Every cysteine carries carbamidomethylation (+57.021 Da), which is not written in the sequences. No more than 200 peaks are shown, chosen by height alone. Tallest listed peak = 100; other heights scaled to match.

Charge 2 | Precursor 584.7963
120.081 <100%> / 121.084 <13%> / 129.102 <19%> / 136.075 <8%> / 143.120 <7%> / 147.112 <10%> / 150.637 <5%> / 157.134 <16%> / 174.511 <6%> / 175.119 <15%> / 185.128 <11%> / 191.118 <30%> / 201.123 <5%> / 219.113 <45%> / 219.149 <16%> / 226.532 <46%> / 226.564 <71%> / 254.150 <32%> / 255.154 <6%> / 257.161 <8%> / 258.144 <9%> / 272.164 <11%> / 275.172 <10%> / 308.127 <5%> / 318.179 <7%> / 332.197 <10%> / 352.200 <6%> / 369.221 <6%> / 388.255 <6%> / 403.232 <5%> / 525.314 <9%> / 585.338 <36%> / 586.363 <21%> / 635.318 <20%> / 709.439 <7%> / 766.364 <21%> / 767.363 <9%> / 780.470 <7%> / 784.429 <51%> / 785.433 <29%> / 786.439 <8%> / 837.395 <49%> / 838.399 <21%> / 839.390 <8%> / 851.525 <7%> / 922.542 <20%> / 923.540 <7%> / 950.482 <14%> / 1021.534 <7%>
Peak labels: F immonium (120.08), y7+ (837.40), b2+ (219.11), a2+ (191.12), y7+ iso1 (838.40), y6+ (766.36), y5+ (635.32), y1-H2O+ (129.10), internal AI-CO (157.13), y8+ (950.48), F immonium iso1 (121.08), internal AI (185.13), y1+ (147.11), y2+ (275.17), b3+ (332.20), y6+ iso1 (767.36), y2-NH3+ (258.14), y2-H2O+ (257.16), y9+ (1021.53), y3+ (388.26), b4+ (403.23)
Candidates:
  FAIAMSCIQK (99%)
Modifications: only the fixed ones | Formula: C51H85N13O14S2 | Monoisotopic mass: 1167.5780 Da | Explained intensity: 48% | Order not shown by the fragments: S6-C7
Apparently also in the isolation window: FVAAAAIGVPPR, 2+, precursor 584.85. Ions: y1+ (175.12), b3+ (318.18), y3+ (369.22), y5+ (525.31), y7+ (709.44), y8+ (780.47), y10+ (922.54)

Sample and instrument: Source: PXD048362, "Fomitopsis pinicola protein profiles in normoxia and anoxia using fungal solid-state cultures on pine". The material is from Fomitopsis pinicola. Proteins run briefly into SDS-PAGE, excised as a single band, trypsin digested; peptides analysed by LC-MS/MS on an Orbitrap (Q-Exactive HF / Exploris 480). Digestion of the proteins employed trypsin. Spectra from Orbitrap Exploris 480.